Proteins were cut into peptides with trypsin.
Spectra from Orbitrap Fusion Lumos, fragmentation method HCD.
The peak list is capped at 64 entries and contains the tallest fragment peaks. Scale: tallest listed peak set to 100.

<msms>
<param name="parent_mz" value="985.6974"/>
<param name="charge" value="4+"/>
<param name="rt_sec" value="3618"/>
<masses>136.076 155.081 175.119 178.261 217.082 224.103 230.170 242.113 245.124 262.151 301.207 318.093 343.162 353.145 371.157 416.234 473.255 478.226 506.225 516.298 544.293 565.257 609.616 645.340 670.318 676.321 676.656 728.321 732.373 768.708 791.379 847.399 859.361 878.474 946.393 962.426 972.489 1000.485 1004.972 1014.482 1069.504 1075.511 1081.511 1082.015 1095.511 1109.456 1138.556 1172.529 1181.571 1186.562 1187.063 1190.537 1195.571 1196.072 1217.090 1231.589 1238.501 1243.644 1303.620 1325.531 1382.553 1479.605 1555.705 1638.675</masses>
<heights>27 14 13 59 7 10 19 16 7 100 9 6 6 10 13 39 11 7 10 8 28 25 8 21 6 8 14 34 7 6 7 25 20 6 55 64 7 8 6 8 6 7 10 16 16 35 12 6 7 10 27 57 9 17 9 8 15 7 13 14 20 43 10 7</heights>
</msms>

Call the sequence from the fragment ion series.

The precursor m/z of 985.6974 at charge 4+ translates to a neutral mass of 3938.760 Da.

Take water plus a proton (19.018) as the start and read the y series from the C-terminus:
y1 175.119: +156.101 = R
y2 262.151: +87.032 = S
y4 478.226: +216.075 = a gap that fits D + T, or E + S (order open)
y5 565.257: +87.031 = S
y6 728.321: +163.064 = Y
y7 859.361: +131.040 = M
y8 946.393: +87.032 = S
y9 1109.456: +163.063 = Y
y10 1238.501: +129.045 = E
y11 1325.531: +87.030 = S
y12 1382.553: +57.022 = G
y13 1479.605: +97.052 = P
Last y ion to MH+: 2460.16 = a gap, not read here

The b ladder begins at 1.007 (a proton) and is read from the N-terminus:
b1 301.207: +300.200 = A with the terminal +229.16
b2 416.234: +115.027 = D
b3 473.255: +57.021 = G
b4 544.293: +71.038 = A
b5 645.340: +101.047 = T
b6 732.373: +87.033 = S
b7 847.399: +115.026 = D
b8 962.426: +115.027 = D
b9 1075.511: +113.085 = L/I
b10 1190.537: +115.026 = D
b11 1303.620: +113.083 = L/I
b13 1555.705: +252.085 = a gap that fits D + H (order open)

Across the two ladders, b 1555.705 to the complement of y 1479.605: 905.47 = a gap, not read here

That gives [TMT6plex]-ADGATSDDLDL[gap 252.085][gap 905.47]PGSEYSMYS[gap 216.075]SR; these steps do not settle the rest. Any L could be I.

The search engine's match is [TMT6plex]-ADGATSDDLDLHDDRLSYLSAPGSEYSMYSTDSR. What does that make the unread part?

252.085 = HD (calculated 252.086)
905.47 = DRLSYLSA (calculated 905.461)
216.075 = TD (calculated 216.075)
Calculated mass 3938.759 Da; observed 3938.760 Da.

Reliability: 0.99
Fragment ions: 136.076 (imm(Y)) | 155.081 (PG internal) | 175.119 (y1) | 217.082 (SE internal) | 224.103 (PGS-H2O internal) | 230.170 (intact tag) | 242.113 (PGS internal) | 245.124 (y2-NH3) | 262.151 (y2) | 301.207 (b1) | 318.093 (SDD internal) | 371.157 (PGSE internal) | 416.234 (b2) | 473.255 (b3) | 478.226 (y4) | 516.298 (a4) | 544.293 (b4) | 565.257 (y5) | 609.616 (b15+++) | 645.340 (b5) | 676.321 (b17+++) | 676.656 (b17+++ isotope) | 728.321 (y6) | 732.373 (b6) | 847.399 (b7) | 859.361 (y7) | 946.393 (y8) | 962.426 (b8) | 1004.972 (b17-H2O++) | 1075.511 (b9) | 1095.511 (b18++) | 1109.456 (y9) | 1172.529 (b10-H2O) | 1186.562 (b20-H2O++) | 1187.063 (b20-NH3++) | 1190.537 (b10) | 1195.571 (b20++) | 1196.072 (b20++ isotope) | 1238.501 (y10) | 1303.620 (b11) | 1325.531 (y11) | 1382.553 (y12) | 1479.605 (y13) | 1555.705 (b13)